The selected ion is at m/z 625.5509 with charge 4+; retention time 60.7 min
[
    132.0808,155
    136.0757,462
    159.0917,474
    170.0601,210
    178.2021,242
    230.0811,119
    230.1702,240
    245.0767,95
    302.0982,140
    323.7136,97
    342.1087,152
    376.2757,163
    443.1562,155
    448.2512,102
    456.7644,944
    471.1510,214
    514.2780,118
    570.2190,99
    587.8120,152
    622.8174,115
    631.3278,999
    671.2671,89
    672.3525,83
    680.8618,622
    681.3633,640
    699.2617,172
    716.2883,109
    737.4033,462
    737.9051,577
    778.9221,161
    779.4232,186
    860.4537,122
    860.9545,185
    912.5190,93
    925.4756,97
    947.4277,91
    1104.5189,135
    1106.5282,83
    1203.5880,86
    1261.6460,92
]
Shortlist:
- WGDEVEYM(+15.99)LVSFDHENRK(+229.16) [firm]
Modified residues: oxidation on M8 and a TMT 6/10/11-plex tag on K18 | Precursor mass error: +0.2 ppm | Backbone bonds with an ion: 9 of 17 | Organism: Mus musculus | Neutral mass: 2498.174 Da
Explained peaks: 376.2757: y1, 323.7136: y3^2, 912.5190: y5, 456.7644: y5^2, 514.2780: y6^2, 587.8120: y7^2, 1261.6460: y8, 631.3278: y8^2, 680.8618: y9^2, 737.4033: y10^2, 716.2883: b6, 448.2512: y5-NH3^2, 622.8174: y8-NH3^2, 672.3525: y9-NH3^2, 245.0767: int. DE, 302.0982: int. GDE, 136.0757: immonium Y, 159.0917: immonium W, 230.1702: whole tag, 681.3633: y9^2 13C, 737.9051: y10^2 13C

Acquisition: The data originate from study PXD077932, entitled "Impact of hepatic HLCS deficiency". Sample source (organism): Mus musculus. Sample conditions: run type: fraction series; material: liver; genotype: Hlcs floxed; time: 24 h fasted; tmt mix: eGFP-injected control and iCre-injected Hlcs liver knockout; fraction: 18. Enzyme used for proteolysis: trypsin. Fragmentation was carried out by HCD, with Orbitrap Fusion Lumos as the instrument.